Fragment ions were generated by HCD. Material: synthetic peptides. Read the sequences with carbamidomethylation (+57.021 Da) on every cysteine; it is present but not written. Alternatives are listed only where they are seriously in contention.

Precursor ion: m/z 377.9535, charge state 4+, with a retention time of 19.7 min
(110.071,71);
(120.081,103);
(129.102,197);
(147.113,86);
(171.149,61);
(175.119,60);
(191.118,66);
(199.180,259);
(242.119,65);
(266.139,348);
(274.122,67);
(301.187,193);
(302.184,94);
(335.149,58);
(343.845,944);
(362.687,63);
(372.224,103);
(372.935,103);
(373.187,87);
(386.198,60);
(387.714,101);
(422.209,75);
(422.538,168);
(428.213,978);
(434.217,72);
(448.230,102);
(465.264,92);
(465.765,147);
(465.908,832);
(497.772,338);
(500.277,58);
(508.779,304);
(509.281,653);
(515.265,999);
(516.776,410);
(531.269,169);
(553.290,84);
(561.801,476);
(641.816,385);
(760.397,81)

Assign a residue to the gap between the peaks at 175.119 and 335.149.
The distance between the peaks is 160.030, which fits the residue mass of cysteine (C) with carbamidomethylation, 160.031.

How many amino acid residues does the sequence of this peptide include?
12 amino acid residues.

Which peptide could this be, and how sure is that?
* LLCQGLRHPVCR - confident

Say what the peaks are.
515.27 is b4 | 428.21 is y10+++ | 465.91 is y11+++ | 561.80 is y9++ | 641.82 is y10++ | 266.14 is y4++ | 497.77 is y8++ | 199.18 is a2 | 531.27 is y4 | 553.29 is y9-NH3++ | 434.22 is y3 | 110.07 is imm H | 274.12 is int(LC) | 175.12 is y1 | 335.15 is y2

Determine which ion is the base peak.
At m/z 515.265: b4, corresponding to the first 4 residues (LLCQ), charge 1+.

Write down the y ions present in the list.
y1, y2, y3, y4, y8, y9, y10 and y11.

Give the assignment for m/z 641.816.
The peak at m/z 641.816 is the ion y10++, which here means the last 10 residues (CQGLRHPVCR), charge 2+.

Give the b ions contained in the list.
b4.